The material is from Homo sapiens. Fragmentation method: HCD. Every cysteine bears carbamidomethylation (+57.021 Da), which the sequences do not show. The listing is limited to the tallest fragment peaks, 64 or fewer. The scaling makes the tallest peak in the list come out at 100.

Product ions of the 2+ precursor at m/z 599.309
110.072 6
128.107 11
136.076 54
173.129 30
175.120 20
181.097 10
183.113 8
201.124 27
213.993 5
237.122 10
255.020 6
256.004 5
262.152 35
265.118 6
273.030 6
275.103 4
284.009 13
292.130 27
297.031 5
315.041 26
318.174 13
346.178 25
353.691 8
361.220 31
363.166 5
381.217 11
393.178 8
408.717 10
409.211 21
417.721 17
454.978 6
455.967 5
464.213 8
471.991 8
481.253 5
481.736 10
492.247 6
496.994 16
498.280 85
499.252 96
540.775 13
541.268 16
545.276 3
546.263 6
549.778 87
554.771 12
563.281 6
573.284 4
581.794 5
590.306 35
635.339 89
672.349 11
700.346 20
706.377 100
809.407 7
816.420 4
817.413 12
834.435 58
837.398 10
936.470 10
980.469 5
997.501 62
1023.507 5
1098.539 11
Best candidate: VTYQAHHVSR
Confidence: firm, 99%
Share of listed intensity explained: 87%
Protein: Bifunctional 3'-phosphoadenosine 5'-phosphosulfate synthase 1 (PAPSS1, O43252)
Position in protein: 28-37
Species: Homo sapiens
Neutral mass: 1196.603 Da
Residues the ladder does not order: none
Assignments:
- imm(H), 110.072
- imm(Y), 136.076
- a2, 173.129
- y1, 175.120
- b2-H2O, 183.113
- b2, 201.124
- TY-CO internal, 237.122
- y2, 262.152
- TY internal, 265.118
- YQ internal, 292.130
- y5²⁺, 318.174
- b3-H2O, 346.178
- y6²⁺, 353.691
- y3, 361.220
- YQA internal, 363.166
- TYQ internal, 393.178
- y7-H2O²⁺, 408.717
- y7-NH3²⁺, 409.211
- y7²⁺, 417.721
- TYQA internal, 464.213
- y4-NH3, 481.253
- b4, 492.247
- y4, 498.280
- y8²⁺, 499.252
- y9-H2O²⁺, 540.775
- y9-NH3²⁺, 541.268
- b5-H2O, 545.276
- b5-NH3, 546.263
- y9²⁺, 549.778
- b5, 563.281
- precursor-H2O²⁺, 590.306
- y5, 635.339
- a6, 672.349
- b6, 700.346
- y6, 706.377
- a7, 809.407
- y7-H2O, 816.420
- y7-NH3, 817.413
- y7, 834.435
- b7, 837.398
- b8, 936.470
- y8-NH3, 980.469
- y8, 997.501
- b9, 1023.507
- y9, 1098.539